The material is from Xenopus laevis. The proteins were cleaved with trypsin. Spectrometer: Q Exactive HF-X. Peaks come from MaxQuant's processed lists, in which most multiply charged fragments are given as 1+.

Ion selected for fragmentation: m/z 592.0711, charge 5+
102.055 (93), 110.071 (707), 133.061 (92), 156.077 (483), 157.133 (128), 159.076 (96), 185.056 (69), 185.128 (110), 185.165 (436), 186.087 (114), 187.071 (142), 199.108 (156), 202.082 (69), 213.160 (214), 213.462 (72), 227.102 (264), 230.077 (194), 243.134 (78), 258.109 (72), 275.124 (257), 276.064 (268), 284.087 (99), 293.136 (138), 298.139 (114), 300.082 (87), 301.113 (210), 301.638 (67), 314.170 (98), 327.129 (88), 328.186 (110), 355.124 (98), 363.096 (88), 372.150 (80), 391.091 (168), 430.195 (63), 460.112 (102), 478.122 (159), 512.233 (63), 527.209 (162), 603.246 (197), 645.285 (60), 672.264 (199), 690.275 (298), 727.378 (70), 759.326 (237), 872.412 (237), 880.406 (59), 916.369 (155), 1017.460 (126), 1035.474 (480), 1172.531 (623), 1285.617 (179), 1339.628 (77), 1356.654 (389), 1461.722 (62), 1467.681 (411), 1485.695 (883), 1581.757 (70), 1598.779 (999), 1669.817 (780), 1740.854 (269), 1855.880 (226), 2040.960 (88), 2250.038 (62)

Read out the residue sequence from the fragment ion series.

For precursor m/z 592.0711 and charge 5+: neutral mass 2955.319 Da.

From a start of water plus a proton (19.018), the y ions read from the C-terminal end:
y1 156.077: +137.059 = H
y2 293.136: +137.059 = H
y3 430.195: +137.059 = H
y5 645.285: +215.090 = possibly N + T, or Q + S (order not shown)
y6 759.326: +114.041 = N
y7 872.412: +113.086 = L/I
y8 1035.474: +163.062 = Y
y9 1172.531: +137.057 = H
y10 1285.617: +113.086 = L/I
y11 1356.654: +71.037 = A
y12 1485.695: +129.041 = E
y13 1598.779: +113.084 = L/I
y14 1669.817: +71.038 = A
y15 1740.854: +71.037 = A
y16 1855.880: +115.026 = D
y18 2040.960: +185.080 = possibly A + N, or G + Q (order not shown)
Remaining mass between the last y ion and MH+: 915.37 = residues left unassigned

Series: b; read from: N-terminus; start: a proton (1.007):
b2 213.160: +212.153 = possibly L/I + V (order not shown)
b3 328.186: +115.026 = D
b5 603.246: +275.060 = possibly C(+57.02) + D (order not shown)
b6 690.275: +87.029 = S
b8 916.369: +226.094 = possibly E + P (order not shown)

The steps fix {212.153}D{275.060}S{226.094}{185.080}DAALEALHYLN{215.090}HHH, where a mass stands for residues that they leave open. L = Leu or Ile.

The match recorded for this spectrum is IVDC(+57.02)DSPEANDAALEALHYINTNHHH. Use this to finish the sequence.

212.153 = IV (calculated 212.152)
275.060 = C(+57.02)D (calculated 275.058)
226.094 = PE (calculated 226.095)
185.080 = AN (calculated 185.080)
215.090 = TN (calculated 215.091)
Calculated mass 2955.321 Da; observed 2955.319 Da.

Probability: 99%
Ion assignments: 102.055 Imm-E, 110.071 Imm-H, 156.077 y1, 157.133 int(AL-CO), 159.076 int(DA-CO), 185.128 int(AL), 185.165 a2, 186.087 int(AN), 187.071 int(DA), 199.108 int(PE-CO), 202.082 int(ND-CO), 213.160 b2, 227.102 int(PE), 230.077 int(ND), 243.134 int(LE), 258.109 int(DAA), 275.124 y2-H2O, 276.064 int(DC(+57.02)), 293.136 y2, 298.139 int(PEA), 301.113 int(AND), 314.170 int(ALE), 328.186 b3, 363.096 int(C(+57.02)DS), 372.150 int(ANDA), 391.091 int(DC(+57.02)D), 430.195 y3, 478.122 int(DC(+57.02)DS), 527.209 y4-NH3, 603.246 b5, 645.285 y5, 672.264 b6-H2O, 690.275 b6, 759.326 y6, 872.412 y7, 916.369 b8, 1017.460 y8-H2O, 1035.474 y8, 1172.531 y9, 1285.617 y10, 1339.628 y11-NH3, 1356.654 y11, 1467.681 y12-H2O, 1485.695 y12, 1581.757 y13-NH3, 1598.779 y13, 1669.817 y14, 1740.854 y15, 1855.880 y16, 2040.960 y18, 2250.038 y20-NH3